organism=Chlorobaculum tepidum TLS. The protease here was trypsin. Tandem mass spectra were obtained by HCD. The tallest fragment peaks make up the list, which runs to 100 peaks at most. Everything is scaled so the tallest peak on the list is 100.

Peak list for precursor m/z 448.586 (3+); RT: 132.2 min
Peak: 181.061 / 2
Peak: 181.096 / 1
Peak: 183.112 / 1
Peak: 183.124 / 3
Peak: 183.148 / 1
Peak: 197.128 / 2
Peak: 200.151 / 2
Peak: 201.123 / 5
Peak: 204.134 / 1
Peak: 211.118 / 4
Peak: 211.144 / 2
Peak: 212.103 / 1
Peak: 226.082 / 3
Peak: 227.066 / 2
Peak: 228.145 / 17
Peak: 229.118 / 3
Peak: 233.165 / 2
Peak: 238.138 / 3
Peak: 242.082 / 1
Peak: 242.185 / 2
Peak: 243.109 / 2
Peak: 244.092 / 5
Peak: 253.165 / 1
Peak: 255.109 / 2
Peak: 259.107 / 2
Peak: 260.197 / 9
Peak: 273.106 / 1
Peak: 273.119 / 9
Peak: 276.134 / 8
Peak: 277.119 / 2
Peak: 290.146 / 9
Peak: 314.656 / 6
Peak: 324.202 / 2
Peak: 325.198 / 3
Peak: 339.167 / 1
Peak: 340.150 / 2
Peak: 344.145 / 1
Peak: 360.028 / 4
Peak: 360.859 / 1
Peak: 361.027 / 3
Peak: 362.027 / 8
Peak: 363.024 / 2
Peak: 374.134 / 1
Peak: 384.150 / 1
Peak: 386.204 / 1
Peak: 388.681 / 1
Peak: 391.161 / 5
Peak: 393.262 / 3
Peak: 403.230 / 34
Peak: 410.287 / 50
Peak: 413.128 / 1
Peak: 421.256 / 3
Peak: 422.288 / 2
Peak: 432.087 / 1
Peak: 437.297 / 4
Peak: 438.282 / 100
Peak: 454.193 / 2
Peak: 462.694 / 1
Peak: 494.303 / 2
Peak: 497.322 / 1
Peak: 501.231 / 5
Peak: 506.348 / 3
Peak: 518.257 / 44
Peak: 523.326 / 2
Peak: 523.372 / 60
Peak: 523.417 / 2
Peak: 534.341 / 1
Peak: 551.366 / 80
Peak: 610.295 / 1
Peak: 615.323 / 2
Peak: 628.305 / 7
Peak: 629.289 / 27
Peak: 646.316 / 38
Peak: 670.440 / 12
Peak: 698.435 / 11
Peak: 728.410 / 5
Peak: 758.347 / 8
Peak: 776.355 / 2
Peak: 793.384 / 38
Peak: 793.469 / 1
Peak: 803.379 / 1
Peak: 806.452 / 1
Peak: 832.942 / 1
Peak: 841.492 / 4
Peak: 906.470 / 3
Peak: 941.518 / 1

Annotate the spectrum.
{"y2": 290.15, "y3": 403.23, "y4": 518.26, "y5": 646.32, "y6": 793.38, "y7": 906.47, "b2": 228.15, "b3": 325.20, "b4": 438.28, "b5": 551.37, "b6": 698.44, "b8": 941.52, "y2-NH3": 273.12, "y3-NH3": 386.20, "y4-NH3": 501.23, "y5-H2O": 628.31, "y5-NH3": 629.29, "y5-H2O(2+)": 314.66, "y6-NH3": 776.36, "y6-NH3(2+)": 388.68, "b2-NH3": 211.12, "b4-NH3": 421.26, "b5-NH3": 534.34, "a2": 200.15, "a4": 410.29, "a5": 523.37, "a6": 670.44, "int(PL-CO)": 183.15, "int(DL-CO)": 201.12, "int(PL)": 211.14, "int(DL)": 229.12, "int(QD)": 244.09, "int(FQ)": 276.13, "int(DLD)": 344.15, "int(FQD)": 391.16}

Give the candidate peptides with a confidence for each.
RAPLIFQDLDR
Probability: 99%

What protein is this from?
Glycogen phosphorylase family protein (CT1596, Q8KC30), residues 505 to 515.

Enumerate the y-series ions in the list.
y2, y3, y4, y5, y6 and y7.

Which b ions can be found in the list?
b2, b3, b4, b5, b6 and b8.